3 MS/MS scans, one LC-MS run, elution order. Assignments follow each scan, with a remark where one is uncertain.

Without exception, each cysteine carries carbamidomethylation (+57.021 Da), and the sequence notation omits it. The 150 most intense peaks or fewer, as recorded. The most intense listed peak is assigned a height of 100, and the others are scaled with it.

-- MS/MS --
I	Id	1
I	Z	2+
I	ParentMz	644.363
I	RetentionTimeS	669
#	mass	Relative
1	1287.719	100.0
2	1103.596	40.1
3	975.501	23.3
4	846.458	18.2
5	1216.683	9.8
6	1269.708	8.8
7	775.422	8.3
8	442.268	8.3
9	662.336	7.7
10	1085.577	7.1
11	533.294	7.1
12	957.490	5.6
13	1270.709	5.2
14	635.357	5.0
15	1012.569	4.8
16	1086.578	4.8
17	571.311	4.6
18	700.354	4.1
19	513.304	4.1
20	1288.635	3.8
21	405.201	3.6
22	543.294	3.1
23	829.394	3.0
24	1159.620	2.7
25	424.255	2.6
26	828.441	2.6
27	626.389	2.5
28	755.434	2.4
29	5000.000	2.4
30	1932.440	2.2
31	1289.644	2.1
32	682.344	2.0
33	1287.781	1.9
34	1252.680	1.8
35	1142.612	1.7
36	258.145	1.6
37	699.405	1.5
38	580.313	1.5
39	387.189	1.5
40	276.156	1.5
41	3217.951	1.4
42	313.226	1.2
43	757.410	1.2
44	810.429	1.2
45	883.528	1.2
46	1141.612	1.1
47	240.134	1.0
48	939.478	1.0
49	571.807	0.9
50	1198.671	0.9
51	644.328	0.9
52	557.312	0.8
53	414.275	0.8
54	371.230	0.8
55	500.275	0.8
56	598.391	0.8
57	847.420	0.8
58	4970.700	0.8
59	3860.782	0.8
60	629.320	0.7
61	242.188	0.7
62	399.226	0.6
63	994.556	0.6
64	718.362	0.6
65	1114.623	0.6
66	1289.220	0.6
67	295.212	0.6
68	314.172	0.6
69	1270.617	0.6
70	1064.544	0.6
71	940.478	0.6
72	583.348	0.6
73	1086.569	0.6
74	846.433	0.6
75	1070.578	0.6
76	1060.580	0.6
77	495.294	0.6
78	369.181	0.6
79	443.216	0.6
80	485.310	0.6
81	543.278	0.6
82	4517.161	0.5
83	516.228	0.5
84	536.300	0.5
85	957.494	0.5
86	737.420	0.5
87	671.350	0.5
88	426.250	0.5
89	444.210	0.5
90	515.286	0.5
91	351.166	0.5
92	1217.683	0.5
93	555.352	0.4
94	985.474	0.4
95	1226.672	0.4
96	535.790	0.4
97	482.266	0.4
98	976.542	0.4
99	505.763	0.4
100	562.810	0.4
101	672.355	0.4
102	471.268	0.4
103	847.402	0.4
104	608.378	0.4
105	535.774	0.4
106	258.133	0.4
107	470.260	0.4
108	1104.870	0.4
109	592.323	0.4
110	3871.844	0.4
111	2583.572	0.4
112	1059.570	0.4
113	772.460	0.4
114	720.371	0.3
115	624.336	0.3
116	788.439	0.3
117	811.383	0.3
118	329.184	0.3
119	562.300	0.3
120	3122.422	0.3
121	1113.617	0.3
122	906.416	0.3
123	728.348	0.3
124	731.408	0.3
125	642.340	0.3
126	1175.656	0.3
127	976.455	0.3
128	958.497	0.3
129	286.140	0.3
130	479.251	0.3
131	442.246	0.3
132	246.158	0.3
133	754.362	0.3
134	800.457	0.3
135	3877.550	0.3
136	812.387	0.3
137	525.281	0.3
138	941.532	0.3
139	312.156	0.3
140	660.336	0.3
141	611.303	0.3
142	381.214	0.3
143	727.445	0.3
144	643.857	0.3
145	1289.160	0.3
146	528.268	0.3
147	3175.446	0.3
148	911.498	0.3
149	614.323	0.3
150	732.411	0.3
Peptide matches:
- ALKEALEKEEK [0.99]
Modifications: none
Monoisotopic mass: 1286.7082 Da
Peak annotations:
1287.719 prec
1103.596 y_9
975.501 y_8
846.458 y_7
1216.683 y_10
775.422 y_6
442.268 b_4
662.336 y_5
1085.577 y_9-H2O
533.294 y_4
957.490 y_8-H2O
635.357 prec-H2O^2
1012.569 b_9
1086.578 y_9-H2O 13C
571.311 b_10^2
513.304 b_5
405.201 y_3
543.294 y_9-H2O^2
424.255 b_4-H2O
828.441 y_7-H2O
626.389 b_6
755.434 b_7
258.145 y_2-H2O
387.189 y_3-H2O
276.156 y_2
313.226 b_3
757.410 y_6-H2O
883.528 b_8
1141.612 b_10
571.807 b_10^2 13C
1198.671 y_10-H2O
414.275 a_4
371.230 int. LKE
500.275 int. LEKE
598.391 a_6
242.188 int. LK
994.556 b_9-H2O
295.212 b_3-H2O
314.172 int. EAL
495.294 b_5-H2O
443.216 int. EALE
485.310 a_5
516.228 int. EKEE
737.420 b_7-H2O
515.286 y_4-H2O
1217.683 y_10 13C
608.378 b_6-H2O
329.184 int. KEA
562.300 b_10-H2O^2
1113.617 a_10
958.497 y_8-H2O 13C
479.251 y_8-H2O^2

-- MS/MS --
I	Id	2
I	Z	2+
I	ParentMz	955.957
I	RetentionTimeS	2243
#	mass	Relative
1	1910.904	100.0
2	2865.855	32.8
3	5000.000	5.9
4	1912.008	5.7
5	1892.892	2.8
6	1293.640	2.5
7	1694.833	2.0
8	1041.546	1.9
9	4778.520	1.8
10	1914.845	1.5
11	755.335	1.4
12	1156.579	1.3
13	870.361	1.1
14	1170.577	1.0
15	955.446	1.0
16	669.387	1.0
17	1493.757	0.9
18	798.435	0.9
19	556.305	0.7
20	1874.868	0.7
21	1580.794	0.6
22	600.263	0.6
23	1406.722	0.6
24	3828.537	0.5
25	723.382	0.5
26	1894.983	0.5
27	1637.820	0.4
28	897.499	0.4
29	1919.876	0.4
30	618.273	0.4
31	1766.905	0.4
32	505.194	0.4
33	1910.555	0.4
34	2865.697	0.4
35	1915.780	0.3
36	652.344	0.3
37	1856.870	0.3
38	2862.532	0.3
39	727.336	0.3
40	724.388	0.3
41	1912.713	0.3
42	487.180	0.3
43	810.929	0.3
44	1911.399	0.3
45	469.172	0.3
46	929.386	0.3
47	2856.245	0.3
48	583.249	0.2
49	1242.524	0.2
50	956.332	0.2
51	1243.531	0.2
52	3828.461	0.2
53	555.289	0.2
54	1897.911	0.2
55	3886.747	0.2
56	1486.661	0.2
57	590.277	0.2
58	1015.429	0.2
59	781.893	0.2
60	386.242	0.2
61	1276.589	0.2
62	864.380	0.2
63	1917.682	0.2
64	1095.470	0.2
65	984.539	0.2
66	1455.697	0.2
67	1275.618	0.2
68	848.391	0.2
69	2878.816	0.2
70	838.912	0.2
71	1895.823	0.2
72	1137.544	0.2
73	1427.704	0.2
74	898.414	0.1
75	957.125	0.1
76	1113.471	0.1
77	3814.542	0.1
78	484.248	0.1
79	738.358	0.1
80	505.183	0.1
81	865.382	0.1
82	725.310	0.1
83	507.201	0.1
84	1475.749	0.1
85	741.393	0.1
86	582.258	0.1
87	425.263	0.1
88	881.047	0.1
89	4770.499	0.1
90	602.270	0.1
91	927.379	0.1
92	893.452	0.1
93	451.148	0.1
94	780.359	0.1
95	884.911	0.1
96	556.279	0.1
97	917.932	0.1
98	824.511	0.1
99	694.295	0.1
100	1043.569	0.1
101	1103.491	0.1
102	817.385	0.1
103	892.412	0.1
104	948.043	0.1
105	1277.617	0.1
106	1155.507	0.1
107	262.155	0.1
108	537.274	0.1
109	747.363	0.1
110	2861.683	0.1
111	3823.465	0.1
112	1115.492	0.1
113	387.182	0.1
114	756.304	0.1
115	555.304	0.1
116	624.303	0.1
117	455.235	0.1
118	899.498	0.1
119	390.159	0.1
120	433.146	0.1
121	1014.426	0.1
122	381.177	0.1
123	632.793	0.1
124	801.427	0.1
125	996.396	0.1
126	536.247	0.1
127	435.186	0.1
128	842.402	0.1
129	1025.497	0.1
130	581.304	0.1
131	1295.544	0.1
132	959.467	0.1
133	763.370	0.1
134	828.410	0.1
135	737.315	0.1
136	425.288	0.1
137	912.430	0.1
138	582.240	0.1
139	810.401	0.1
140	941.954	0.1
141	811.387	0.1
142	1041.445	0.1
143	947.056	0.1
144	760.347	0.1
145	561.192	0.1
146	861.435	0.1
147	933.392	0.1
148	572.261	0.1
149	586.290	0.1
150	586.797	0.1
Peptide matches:
- SEGGSSIHDGSVELMLHR [0.60]
Peak annotations:
1910.904 prec
1293.640 y_11
1694.833 y_16
1041.546 y_9
755.335 b_8
1156.579 y_10
870.361 b_9
669.387 y_5
1493.757 y_13
798.435 y_6
556.305 y_4
1580.794 y_14
600.263 b_7-H2O
1406.722 y_12
1637.820 y_15
897.499 y_7
618.273 b_7
505.194 b_6
727.336 a_8
487.180 b_6-H2O
1242.524 b_13
1243.531 b_13 13C
1486.661 b_15
590.277 a_7
781.893 y_14-H2O^2
1095.470 b_12-H2O
984.539 y_8
1275.618 y_11-H2O
838.912 y_16-H2O^2
1475.749 y_13-H2O
425.263 y_3
927.379 b_10
996.396 b_11-H2O
810.401 y_15-H2O^2

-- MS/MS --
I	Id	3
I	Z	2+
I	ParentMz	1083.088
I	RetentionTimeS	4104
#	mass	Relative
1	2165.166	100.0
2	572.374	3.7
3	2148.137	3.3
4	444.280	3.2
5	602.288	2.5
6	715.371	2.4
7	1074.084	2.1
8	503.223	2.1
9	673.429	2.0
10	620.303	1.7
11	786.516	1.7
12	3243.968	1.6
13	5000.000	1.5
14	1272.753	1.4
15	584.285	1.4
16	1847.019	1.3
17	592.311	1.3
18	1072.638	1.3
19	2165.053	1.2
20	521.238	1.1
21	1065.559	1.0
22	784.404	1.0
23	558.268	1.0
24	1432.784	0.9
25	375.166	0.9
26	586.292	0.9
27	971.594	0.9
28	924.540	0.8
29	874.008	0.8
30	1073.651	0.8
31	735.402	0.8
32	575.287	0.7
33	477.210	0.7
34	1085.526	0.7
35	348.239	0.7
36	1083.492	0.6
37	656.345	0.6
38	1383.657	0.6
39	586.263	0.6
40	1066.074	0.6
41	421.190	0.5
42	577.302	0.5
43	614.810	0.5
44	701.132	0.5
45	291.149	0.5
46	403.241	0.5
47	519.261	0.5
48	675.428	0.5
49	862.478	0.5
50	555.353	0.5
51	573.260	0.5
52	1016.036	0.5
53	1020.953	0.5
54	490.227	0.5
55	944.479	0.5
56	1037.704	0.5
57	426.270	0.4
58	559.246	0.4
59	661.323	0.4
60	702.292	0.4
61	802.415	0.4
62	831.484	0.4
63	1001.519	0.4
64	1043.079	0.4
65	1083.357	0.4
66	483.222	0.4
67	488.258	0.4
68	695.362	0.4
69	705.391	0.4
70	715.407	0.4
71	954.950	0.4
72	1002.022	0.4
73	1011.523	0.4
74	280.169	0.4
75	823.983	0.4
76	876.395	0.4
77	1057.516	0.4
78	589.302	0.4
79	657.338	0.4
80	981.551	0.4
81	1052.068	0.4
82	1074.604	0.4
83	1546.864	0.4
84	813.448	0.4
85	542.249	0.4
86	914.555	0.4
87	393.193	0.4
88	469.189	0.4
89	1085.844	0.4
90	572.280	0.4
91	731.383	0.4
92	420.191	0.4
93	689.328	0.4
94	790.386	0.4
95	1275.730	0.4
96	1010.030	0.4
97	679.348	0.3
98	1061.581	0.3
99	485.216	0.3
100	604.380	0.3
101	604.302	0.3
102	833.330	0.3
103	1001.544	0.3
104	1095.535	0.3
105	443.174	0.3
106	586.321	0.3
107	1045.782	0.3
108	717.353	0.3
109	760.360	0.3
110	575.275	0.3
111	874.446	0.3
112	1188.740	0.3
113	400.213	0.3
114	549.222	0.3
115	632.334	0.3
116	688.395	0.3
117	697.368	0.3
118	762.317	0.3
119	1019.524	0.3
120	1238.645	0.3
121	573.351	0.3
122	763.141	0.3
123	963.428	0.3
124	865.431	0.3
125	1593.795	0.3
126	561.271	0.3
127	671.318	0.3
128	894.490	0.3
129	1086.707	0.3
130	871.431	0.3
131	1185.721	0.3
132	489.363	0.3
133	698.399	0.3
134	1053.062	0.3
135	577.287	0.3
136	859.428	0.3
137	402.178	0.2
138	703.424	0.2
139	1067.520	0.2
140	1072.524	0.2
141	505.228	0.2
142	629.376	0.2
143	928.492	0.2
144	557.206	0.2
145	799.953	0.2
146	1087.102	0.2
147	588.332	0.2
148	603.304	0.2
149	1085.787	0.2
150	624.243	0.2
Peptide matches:
- FGNTTVICSITGQLTKPSLK [0.90]
Modifications: only the fixed ones
Monoisotopic mass: 2164.1562 Da
Peak annotations:
2165.166 prec
572.374 y_5
444.280 y_4
602.288 b_6-H2O
715.371 b_7-H2O
1074.084 prec-H2O^2
503.223 b_5-H2O
673.429 y_6
620.303 b_6
786.516 y_7
1272.753 y_12
1847.019 y_17
592.311 a_6
1072.638 y_10
521.238 b_5
1432.784 y_13
971.594 y_9
291.149 a_3
555.353 y_5-NH3
944.479 b_18-H2O^2
426.270 y_4-H2O
1001.519 b_19-NH3^2
1002.022 b_19-NH3^2 13C
876.395 b_8-NH3
914.555 y_8
420.191 b_4
1010.030 b_19^2
963.428 b_9-NH3
1593.795 b_15
1185.721 y_11
402.178 b_4-H2O

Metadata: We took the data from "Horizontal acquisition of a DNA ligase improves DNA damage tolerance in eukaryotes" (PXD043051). Species of origin: Adineta vaga. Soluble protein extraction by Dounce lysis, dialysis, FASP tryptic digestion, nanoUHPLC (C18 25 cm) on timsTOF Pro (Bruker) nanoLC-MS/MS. Experimental condition: material: whole animal soluble protein extract. Digest: trypsin. Spectra from timsTOF Pro.